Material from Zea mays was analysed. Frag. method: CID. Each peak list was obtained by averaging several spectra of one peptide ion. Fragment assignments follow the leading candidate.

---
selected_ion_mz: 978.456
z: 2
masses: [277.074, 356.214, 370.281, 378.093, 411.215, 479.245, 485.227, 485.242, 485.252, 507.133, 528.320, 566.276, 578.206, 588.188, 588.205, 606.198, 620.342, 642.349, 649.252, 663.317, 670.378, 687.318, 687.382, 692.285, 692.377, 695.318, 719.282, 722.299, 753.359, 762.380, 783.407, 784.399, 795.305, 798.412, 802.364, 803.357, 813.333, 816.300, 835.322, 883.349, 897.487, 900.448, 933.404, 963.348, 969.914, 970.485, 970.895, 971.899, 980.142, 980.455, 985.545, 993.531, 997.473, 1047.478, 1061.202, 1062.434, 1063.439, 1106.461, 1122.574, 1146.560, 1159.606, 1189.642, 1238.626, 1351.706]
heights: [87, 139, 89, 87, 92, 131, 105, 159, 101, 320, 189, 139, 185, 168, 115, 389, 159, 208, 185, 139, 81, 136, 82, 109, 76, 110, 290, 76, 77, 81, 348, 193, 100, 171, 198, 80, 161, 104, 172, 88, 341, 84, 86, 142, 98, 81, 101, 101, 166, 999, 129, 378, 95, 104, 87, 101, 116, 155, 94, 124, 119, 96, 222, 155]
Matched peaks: 620.34 = y(5), 783.41 = y(6), 993.53 = y(8), 1122.57 = y(9), 378.09 = b(3), 507.13 = b(4), 606.20 = b(5), 719.28 = b(6), 963.35 = b(8), 588.19 = b(5)-H2O, 816.30 = b(7)-H2O, 578.21 = a(5), 784.40 = y(6) M+1
Putative peptide: DDM(+15.99)EVLDEPLYANFLR (very strong, 99%)
Modified residues: oxidation on M3 | Formula: C86H130N20O30S | Explained intensity: 28% | Bond coverage: 8 of 15 | Order taken from the database: D1-M3, P9-L10, A12-R16